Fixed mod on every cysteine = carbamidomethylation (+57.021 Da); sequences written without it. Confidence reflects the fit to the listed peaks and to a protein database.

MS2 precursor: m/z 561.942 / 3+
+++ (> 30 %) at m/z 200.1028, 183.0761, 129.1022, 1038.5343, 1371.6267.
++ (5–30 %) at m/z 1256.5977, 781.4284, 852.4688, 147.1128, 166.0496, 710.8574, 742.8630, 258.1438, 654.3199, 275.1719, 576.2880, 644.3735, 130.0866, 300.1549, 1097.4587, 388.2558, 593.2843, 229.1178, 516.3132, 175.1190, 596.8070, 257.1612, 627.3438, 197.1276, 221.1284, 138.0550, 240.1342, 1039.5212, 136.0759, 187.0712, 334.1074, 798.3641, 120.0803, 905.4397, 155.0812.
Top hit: AQIDAM(+15.99)GEAHQQLQK
Confidence: confident, 99%
Mods: oxidation on M6
Calculated mass: 1682.8046 Da
Matched intensity: 79%
Cleavages seen: 12 of 14
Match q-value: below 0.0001
Protein match: GATA-type domain-containing protein (SMACR_09133, A0A8S8ZCD0)
Residues: 331-345
Organism: Sordaria macrospora
Precursor neutral mass: 1682.804 Da
Order taken from the database: A1-Q2, G7-E8
Labelled peaks: y1-H2O 129.1022; y1-NH3 130.0866; y1 147.1128; b2-NH3 183.0761; internal DA 187.0712; b2 200.1028; internal ID 229.1178; y2-H2O 257.1612; y2-NH3 258.1438; y2 275.1719; internal IDA 300.1549; internal DAM(+15.99) 334.1074; y3 388.2558; y4 516.3132; y10²⁺ 593.2843; y5-NH3 627.3438; y5 644.3735; y13-CH4SO²⁺ 710.8574; y13²⁺ 742.8630; y6 781.4284; y7 852.4688; y9 1038.5343; y11 1256.5977; y12 1371.6267

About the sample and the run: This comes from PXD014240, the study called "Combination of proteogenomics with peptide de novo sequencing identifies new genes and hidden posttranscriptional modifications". Species sampled: Sordaria macrospora. Recorded for this sample: strain: R19027 (wild type); genotype: wild type; genome: PRJNA391581; material: mycelium; time: 7 days; medium: BMM liquid medium; method: trypsin digestion, pH 8. Peptides were produced with trypsin as the protease.